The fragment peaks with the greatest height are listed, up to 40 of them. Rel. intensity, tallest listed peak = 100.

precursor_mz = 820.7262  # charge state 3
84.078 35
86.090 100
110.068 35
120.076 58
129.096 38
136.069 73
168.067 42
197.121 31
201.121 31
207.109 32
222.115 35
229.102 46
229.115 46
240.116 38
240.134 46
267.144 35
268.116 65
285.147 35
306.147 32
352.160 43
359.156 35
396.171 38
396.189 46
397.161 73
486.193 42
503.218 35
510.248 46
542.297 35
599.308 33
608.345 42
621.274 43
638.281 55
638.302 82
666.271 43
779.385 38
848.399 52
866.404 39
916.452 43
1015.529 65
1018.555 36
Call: RSDGSYISFDENAC[Carbamidomethyl]VIIRDDK
Chance of being right: 0.60
Lower-ranked matches: something unlisted, 0.40
Peak assignments:
84.078 35 unassigned
86.090 100 unassigned
110.068 35 unassigned
120.076 58 unassigned
129.096 38 unassigned
136.069 73 unassigned
168.067 42 unassigned
197.121 31 unassigned
201.121 31 unassigned
207.109 32 unassigned
222.115 35 unassigned
229.102 46 unassigned
229.115 46 unassigned
240.116 38 unassigned
240.134 46 unassigned
267.144 35 unassigned
268.116 65 unassigned
285.147 35 unassigned
306.147 32 unassigned
352.160 43 unassigned
359.156 35 y3-H2O
396.171 38 unassigned
396.189 46 unassigned
397.161 73 unassigned
486.193 42 b5-NH3
503.218 35 b5
510.248 46 unassigned
542.297 35 unassigned
599.308 33 unassigned
608.345 42 unassigned
621.274 43 unassigned
638.281 55 unassigned
638.302 82 unassigned
666.271 43 unassigned
779.385 38 unassigned
848.399 52 b8-H2O
866.404 39 b8
916.452 43 unassigned
1015.529 65 unassigned
1018.555 36 y8

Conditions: Species: Bacillus subtilis. The sample: extract: phosphopeptide enrichment. Protein digestion was performed with trypsin. Run on TripleTOF 5600.